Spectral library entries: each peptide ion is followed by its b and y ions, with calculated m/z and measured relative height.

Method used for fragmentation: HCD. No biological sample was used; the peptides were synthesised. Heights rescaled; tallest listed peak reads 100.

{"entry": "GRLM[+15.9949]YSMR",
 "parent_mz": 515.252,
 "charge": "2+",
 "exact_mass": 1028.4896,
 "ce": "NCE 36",
 "msms": [[175.119,100,"y1"],[214.130,24,"b2"],[306.159,5,"y2"],[327.214,3,"b3"],[393.191,14,"y3"],[474.249,22,"b4"],[556.255,56,"y4"],[703.290,10,"y5"],[724.345,16,"b6"],[816.374,5,"y6"],[855.385,4,"b7"]]}

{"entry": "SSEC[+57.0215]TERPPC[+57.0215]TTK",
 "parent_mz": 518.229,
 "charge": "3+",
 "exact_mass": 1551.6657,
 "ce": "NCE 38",
 "msms": [[147.113,54,"y1"],[175.071,54,"b2"],[248.160,35,"y2"],[304.114,6,"b3"],[349.208,20,"y3"],[430.226,17,"y7++"],[494.748,23,"y8++"],[509.239,6,"y4"],[545.271,77,"y9++"],[606.292,17,"y5"],[625.287,100,"y10++"],[689.808,57,"y11++"],[703.344,57,"y6"],[733.324,39,"y12++"],[859.445,13,"y7"],[988.488,12,"y8"],[1089.536,13,"y9"],[1249.566,5,"y10"]]}

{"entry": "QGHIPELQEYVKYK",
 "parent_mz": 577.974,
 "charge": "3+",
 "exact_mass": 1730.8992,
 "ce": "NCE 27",
 "msms": [[147.113,22,"y1"],[186.087,4,"b2"],[310.176,24,"y2"],[323.146,25,"b3"],[331.666,13,"b6++"],[350.705,8,"y5++"],[388.208,16,"b7++"],[415.226,9,"y6++"],[436.230,28,"b4"],[438.271,23,"y3"],[452.238,16,"b8++"],[479.256,15,"y7++"],[516.759,10,"b9++"],[535.798,24,"y8++"],[537.340,28,"y4"],[598.291,5,"b10++"],[648.845,100,"y10++"],[662.326,41,"b6"],[700.403,60,"y5"],[705.387,18,"y11++"],[773.917,11,"y12++"],[775.410,24,"b7"],[793.404,10,"b13++"],[802.428,7,"y13++"],[829.445,82,"y6"],[903.468,9,"b8"],[957.504,28,"y7"],[1032.511,4,"b9"],[1070.588,6,"y8"],[1296.683,5,"y10"]]}

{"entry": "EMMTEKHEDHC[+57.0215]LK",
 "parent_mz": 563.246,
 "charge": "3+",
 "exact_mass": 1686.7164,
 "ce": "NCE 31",
 "msms": [[147.113,26,"y1"],[261.090,24,"b2"],[469.711,11,"y7++"],[533.759,16,"y8++"],[598.280,28,"y9++"],[648.804,96,"y10++"],[672.313,19,"y5"],[714.324,100,"y11++"],[779.844,15,"y12++"],[801.356,14,"y6"],[938.415,16,"y7"]]}

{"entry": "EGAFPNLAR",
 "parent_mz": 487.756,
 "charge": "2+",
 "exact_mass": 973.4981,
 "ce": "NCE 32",
 "msms": [[175.119,6,"y1"],[187.071,9,"b2"],[246.156,4,"y2"],[258.108,10,"b3"],[285.672,19,"y5++"],[359.206,1,"y6++"],[405.177,1,"b4"],[473.283,11,"y4"],[570.336,100,"y5"],[717.404,11,"y6"],[788.441,4,"y7"],[845.463,3,"y8"]]}

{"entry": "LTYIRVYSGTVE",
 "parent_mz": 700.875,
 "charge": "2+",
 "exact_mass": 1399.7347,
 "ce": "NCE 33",
 "msms": [[148.060,100,"y1"],[215.139,44,"b2"],[247.129,88,"y2"],[348.177,3,"y3"],[373.732,1,"b6++"],[378.202,6,"b3"],[405.198,3,"y4"],[455.263,1,"b7++"],[491.286,2,"b4"],[492.230,3,"y5"],[498.779,2,"b8++"],[512.277,5,"y9++"],[527.290,1,"b9++"],[577.814,4,"b10++"],[627.348,1,"b11++"],[647.388,17,"b5"],[655.293,1,"y6"],[746.456,11,"b6"],[909.519,24,"b7"],[996.551,12,"b8"],[1023.547,20,"y9"],[1053.573,24,"b9"],[1154.620,71,"b10"],[1186.610,29,"y10"],[1253.689,13,"b11"],[1287.658,8,"y11"]]}

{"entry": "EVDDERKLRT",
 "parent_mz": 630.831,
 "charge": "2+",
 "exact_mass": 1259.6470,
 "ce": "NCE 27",
 "msms": [[120.066,1,"y1"],[229.118,1,"b2"],[276.167,3,"y2"],[337.227,14,"y5++"],[389.251,4,"y3"],[401.748,100,"y6++"],[459.262,58,"y7++"],[516.775,6,"y8++"],[517.346,5,"y4"],[566.309,29,"y9++"],[571.302,49,"b9++"],[588.215,1,"b5"],[673.447,2,"y5"],[744.316,2,"b6"],[872.411,1,"b7"]]}

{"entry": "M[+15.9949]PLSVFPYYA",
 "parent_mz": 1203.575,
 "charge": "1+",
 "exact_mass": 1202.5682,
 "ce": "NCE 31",
 "msms": [[245.095,67,"b2"],[358.180,100,"b3"],[445.212,47,"b4"],[513.234,64,"y4"],[544.280,34,"b5"],[660.303,47,"y5"],[691.348,25,"b6"]]}

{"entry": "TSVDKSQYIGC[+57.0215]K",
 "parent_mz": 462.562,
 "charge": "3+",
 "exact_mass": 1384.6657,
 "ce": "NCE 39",
 "msms": [[147.113,42,"y1"],[189.087,26,"b2"],[307.143,45,"y2"],[364.165,100,"y3"],[477.249,34,"y4"],[492.253,18,"y8++"],[549.766,17,"y9++"],[640.312,25,"y5"],[768.371,11,"y6"],[855.403,44,"y7"],[983.498,6,"y8"],[1098.525,8,"y9"]]}

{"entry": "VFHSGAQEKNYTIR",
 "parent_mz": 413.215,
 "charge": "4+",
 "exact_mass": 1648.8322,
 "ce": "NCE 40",
 "msms": [[175.119,100,"y1"],[288.203,37,"y2"],[384.203,13,"b3"],[389.251,43,"y3"],[471.235,6,"b4"],[552.314,71,"y4"],[561.799,8,"y9++"],[590.309,6,"y10++"],[633.826,15,"y11++"],[666.357,79,"y5"],[727.352,6,"b7"],[794.452,28,"y6"],[923.495,14,"y7"],[1051.553,6,"y8"]]}

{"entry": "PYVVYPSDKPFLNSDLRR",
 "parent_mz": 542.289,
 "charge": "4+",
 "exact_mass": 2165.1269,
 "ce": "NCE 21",
 "msms": [[175.119,5,"y1"],[222.656,31,"y3++"],[261.123,31,"b2"],[360.192,15,"b3"],[415.907,6,"y10+++"],[459.260,8,"b4"],[515.611,24,"y13+++"],[525.269,8,"b9++"],[559.309,33,"y9++"],[569.965,30,"y14+++"],[602.988,37,"y15+++"],[622.324,11,"b5"],[636.011,100,"y16+++"],[680.870,4,"y11++"],[690.365,33,"y17+++"],[703.871,24,"b12++"],[772.913,20,"y13++"],[854.444,6,"y14++"],[861.922,10,"b15++"]]}

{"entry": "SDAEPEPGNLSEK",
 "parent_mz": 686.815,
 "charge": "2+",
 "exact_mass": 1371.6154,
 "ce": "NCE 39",
 "msms": [[147.113,6,"y1"],[203.066,76,"b2"],[274.103,45,"b3"],[276.155,2,"y2"],[363.187,18,"y3"],[372.698,8,"y7++"],[403.146,5,"b4"],[476.271,8,"y4"],[590.314,5,"y5"],[647.336,10,"y6"],[744.389,100,"y7"],[873.431,5,"y8"],[970.484,25,"y9"]]}

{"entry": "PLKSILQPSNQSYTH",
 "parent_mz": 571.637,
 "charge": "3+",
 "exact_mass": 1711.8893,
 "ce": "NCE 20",
 "msms": [[156.077,5,"y1"],[211.144,3,"b2"],[257.124,3,"y2"],[318.143,1,"y5++"],[326.723,3,"b6++"],[339.239,4,"b3"],[375.164,2,"y6++"],[390.753,57,"b7++"],[418.680,1,"y7++"],[420.188,2,"y3"],[426.271,1,"b4"],[439.279,5,"b8++"],[467.207,100,"y8++"],[482.795,13,"b9++"],[507.220,11,"y4"],[531.236,7,"y9++"],[539.355,3,"b5"],[539.816,5,"b10++"],[587.778,2,"y10++"],[603.846,5,"b11++"],[635.278,6,"y5"],[644.320,1,"y11++"],[647.362,1,"b12++"],[652.439,10,"b6"],[687.836,1,"y12++"],[728.893,1,"b13++"],[749.321,15,"y6"],[751.884,10,"y13++"],[780.498,38,"b7"],[808.426,4,"y14++"],[836.353,6,"y7"],[933.406,73,"y8"],[964.583,1,"b9"],[1061.465,1,"y9"],[1078.625,1,"b10"]]}